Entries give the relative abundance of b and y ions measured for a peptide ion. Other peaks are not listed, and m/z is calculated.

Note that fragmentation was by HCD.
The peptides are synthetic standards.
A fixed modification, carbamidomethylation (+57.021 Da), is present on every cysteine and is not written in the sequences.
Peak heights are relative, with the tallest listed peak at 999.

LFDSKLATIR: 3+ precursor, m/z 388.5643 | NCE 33
175.119 410 y1
288.203 60 y2
351.237 80 y6^2
388.221 90 b7^2
389.251 300 y3
394.753 80 y7^2
452.267 110 y8^2
460.288 709 y4
525.801 80 y9^2
573.372 999 y5
591.314 40 b5
701.467 150 y6
775.435 30 b7
788.499 230 y7
903.526 80 y8

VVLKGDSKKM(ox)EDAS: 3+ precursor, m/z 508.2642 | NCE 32
106.050 330 y1
177.087 120 y2
199.144 430 b2
456.211 529 y8^2
542.235 160 y10^2
606.282 230 y11^2
612.372 310 b6
616.339 180 b11^2
662.824 999 y12^2
673.853 200 b12^2
709.371 380 b13^2
712.359 330 y13^2
1083.462 70 y10

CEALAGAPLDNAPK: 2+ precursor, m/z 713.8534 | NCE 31
244.166 90 y2
290.081 470 b2
315.203 30 y3
361.118 999 b3
429.246 120 y4
474.202 140 b4
544.273 50 y5
545.239 40 b5
602.260 30 b6
673.297 30 b7
754.409 529 y7
825.446 110 y8
882.468 679 y9
953.505 689 y10
1066.589 210 y11
1137.626 200 y12

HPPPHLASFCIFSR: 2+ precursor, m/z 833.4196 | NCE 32
175.119 50 y1
235.119 549 b2
262.151 10 y2
332.172 20 b3
409.219 20 y3
429.224 20 b4
619.311 250 y10^2
667.837 240 y11^2
682.334 20 y5
716.364 999 y12^2
764.890 749 y13^2
829.403 30 y6
916.435 90 y7
987.472 240 y8
1100.556 180 y9
1237.615 80 y10
1334.667 599 y11
1431.720 390 y12
1528.773 50 y13

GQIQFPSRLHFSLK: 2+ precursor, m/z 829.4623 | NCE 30
147.113 185 y1
186.087 999 b2
260.197 148 y2
299.171 370 b3
347.229 370 y3
427.230 148 b4
494.297 296 y4
542.817 37 y9^2
574.298 148 b5
582.817 185 b10^2
616.351 74 y10^2
631.356 74 y5
656.352 148 b11^2
680.380 148 y11^2
699.867 296 b12^2
736.922 259 y12^2
744.440 37 y6
756.410 111 b13^2
914.484 74 b8
987.573 37 y8
1027.568 148 b9
1084.626 814 y9
1164.627 222 b10
1231.695 407 y10
1311.696 111 b11
1359.753 222 y11
1398.728 74 b12
1472.837 111 y12

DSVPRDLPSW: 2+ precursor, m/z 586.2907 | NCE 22
203.066 90 b2
205.097 320 y1
292.129 40 y2
302.135 80 b3
389.182 490 y3
392.203 30 b7^2
435.727 170 y7^2
440.730 100 b8^2
484.246 30 b9^2
485.261 110 y8^2
502.266 10 y4
555.289 20 b5
670.315 30 b6
773.394 10 y6
783.400 719 b7
870.447 999 y7
880.452 10 b8
967.484 500 b9
969.515 50 y8

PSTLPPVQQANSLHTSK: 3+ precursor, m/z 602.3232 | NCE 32
147.113 20 y1
185.092 60 b2
234.145 20 y2
286.140 130 b3
335.193 100 y3
399.224 150 b4
429.227 20 y8^2
472.251 100 y4
496.277 240 b5
557.286 20 y10^2
585.336 30 y5
593.329 20 b6
655.347 60 y12^2
672.367 60 y6
692.398 110 b7
703.873 999 y13^2
760.415 20 y14^2
786.410 130 y7
820.456 40 b8
857.448 150 y8
985.506 120 y9
1113.565 70 y10
1212.633 20 y11
1309.686 30 y12
1406.739 20 y13

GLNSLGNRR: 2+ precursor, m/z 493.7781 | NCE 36
171.113 428 b2
175.119 999 y1
251.646 48 y4^2
285.156 190 b3
308.188 174 y5^2
331.220 32 y2
351.704 222 y6^2
372.188 206 b4
408.725 491 y7^2
465.267 143 y8^2
502.284 190 y4
615.369 95 y5
656.336 222 b7
702.401 127 y6
812.437 159 b8
816.443 143 y7

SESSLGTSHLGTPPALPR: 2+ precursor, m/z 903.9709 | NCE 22
272.172 180 y2
650.398 999 y6
652.359 150 y13^2
708.902 90 y14^2
795.934 270 y16^2
808.468 450 y8
886.390 220 b9
921.552 300 y9
999.474 410 b10
1058.611 170 y10
1145.643 80 y11
1157.543 539 b12
1303.712 180 y13
1422.686 110 b15
1535.770 140 b16

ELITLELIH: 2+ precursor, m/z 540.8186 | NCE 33
156.077 919 y1
243.134 949 b2
269.161 420 y2
356.218 100 b3
382.245 260 y3
457.266 549 b4
511.287 380 y4
570.350 230 b5
624.372 579 y5
725.419 999 y6
838.503 270 y7